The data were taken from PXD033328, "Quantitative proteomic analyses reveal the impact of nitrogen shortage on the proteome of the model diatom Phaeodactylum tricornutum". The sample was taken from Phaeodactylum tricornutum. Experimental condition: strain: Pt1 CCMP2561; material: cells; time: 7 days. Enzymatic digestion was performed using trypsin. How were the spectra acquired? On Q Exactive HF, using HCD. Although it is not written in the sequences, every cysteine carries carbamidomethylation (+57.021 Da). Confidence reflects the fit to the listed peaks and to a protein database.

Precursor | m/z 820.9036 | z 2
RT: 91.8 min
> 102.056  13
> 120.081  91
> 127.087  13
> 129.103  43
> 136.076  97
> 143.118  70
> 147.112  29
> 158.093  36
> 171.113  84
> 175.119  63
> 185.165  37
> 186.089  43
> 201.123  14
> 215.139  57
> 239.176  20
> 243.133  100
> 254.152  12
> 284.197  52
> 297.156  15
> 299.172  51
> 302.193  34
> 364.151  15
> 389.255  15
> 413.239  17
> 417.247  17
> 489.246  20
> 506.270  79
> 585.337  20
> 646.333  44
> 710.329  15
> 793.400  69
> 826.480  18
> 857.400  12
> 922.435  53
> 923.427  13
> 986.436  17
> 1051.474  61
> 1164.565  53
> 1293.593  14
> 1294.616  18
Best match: AVLELEEFGM[+15.9949]PFSR (99%)
Theoretical neutral mass: 1639.7916 Da; Explained intensity: 51%; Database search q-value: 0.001; Order not shown by the fragments: A1-V2, L5-E6, G9-M10, P11-S13
Ions assigned:
ion	m/z
immonium E	102.06
immonium F	120.08
a2	143.12
y1-NH3	158.09
b2	171.11
y1	175.12
b3	284.20
b4	413.24
y4-NH3	489.25
y4	506.27
y6-CH4SO	646.33
y6	710.33
y7-CH4SO	793.40
y7	857.40
y8-CH4SO	922.44
y8	986.44
y10-CH4SO	1164.57